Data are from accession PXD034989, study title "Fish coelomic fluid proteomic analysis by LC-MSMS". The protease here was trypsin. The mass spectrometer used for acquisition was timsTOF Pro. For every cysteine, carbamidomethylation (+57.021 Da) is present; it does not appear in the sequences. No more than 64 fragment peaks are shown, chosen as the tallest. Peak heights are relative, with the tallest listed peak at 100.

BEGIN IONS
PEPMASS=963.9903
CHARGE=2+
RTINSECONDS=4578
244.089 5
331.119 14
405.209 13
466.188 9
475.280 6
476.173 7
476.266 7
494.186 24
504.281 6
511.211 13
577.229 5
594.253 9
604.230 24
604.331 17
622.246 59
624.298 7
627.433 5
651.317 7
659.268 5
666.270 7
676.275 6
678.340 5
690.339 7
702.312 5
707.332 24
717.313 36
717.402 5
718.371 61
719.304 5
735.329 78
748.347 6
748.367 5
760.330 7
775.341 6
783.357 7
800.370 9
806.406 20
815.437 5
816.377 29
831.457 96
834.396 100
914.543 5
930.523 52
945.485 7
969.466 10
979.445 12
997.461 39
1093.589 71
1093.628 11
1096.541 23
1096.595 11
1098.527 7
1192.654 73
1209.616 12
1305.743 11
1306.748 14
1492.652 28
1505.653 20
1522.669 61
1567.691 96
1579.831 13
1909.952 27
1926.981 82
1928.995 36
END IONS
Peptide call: SGGEYQLVYVLNQDTIK (99%)
Formula: C86H135N21O29
Monoisotopic mass: 1925.9735 Da
Precursor error: -3.8 ppm
Matched intensity: 65%
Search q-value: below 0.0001
Order not shown by the fragments: S1-Y5, D14-K17
Peak annotations:
476.266  y4
604.331  y5
718.371  y6
831.457  y7
930.523  y8
1093.589  y9
1192.654  y10
1305.743  y11
717.402  y12++
494.186  b5
622.246  b6
735.329  b7
834.396  b8
997.461  b9
1209.616  b11
1579.831  y13-NH3
476.173  b5-H2O
604.230  b6-H2O
717.313  b7-H2O
979.445  b9-H2O
594.253  a6
707.332  a7
806.406  a8
969.466  a9
1926.981  parent
405.209  internal YQL
504.281  internal YQLV
1306.748  y11 isotope